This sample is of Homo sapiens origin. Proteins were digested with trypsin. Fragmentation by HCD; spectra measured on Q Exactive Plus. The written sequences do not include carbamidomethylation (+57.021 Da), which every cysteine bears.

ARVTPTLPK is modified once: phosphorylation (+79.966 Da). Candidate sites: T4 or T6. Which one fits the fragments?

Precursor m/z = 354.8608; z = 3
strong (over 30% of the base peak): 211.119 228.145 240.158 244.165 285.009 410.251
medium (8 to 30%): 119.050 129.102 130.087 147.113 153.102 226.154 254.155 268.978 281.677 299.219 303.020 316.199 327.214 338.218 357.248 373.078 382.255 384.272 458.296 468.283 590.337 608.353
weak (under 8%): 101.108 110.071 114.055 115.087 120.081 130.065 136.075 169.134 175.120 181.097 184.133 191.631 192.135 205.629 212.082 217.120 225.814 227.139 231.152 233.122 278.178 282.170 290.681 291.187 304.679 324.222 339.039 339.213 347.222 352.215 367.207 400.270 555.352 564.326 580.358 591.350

The site of modification is T4; the peptide is ARVT(+79.97)PTLPK. Fits T4, not T6: y5++ at 278.178, y4 at 458.296 and y5 at 555.352.

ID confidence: 99%
What each peak is: 147.113 (y1 +K) | 244.165 (y2 +P) | 357.248 (y3 +L) | 458.296 (y4 +T) | 555.352 (y5 +P) | 278.178 (y5++) | 228.145 (b2 +AR) | 327.214 (b3 +V) | 129.102 (y1-H2O) | 130.087 (y1-NH3) | 226.154 (y2-H2O) | 227.139 (y2-NH3) | 211.119 (b2-NH3) | 410.251 (b4-H3PO4) | 205.629 (b4-H3PO4++) | 254.155 (b5-H3PO4++) | 608.353 (b6-H3PO4) | 304.679 (b6-H3PO4++) | 299.219 (a3) | 101.108 (immonium K)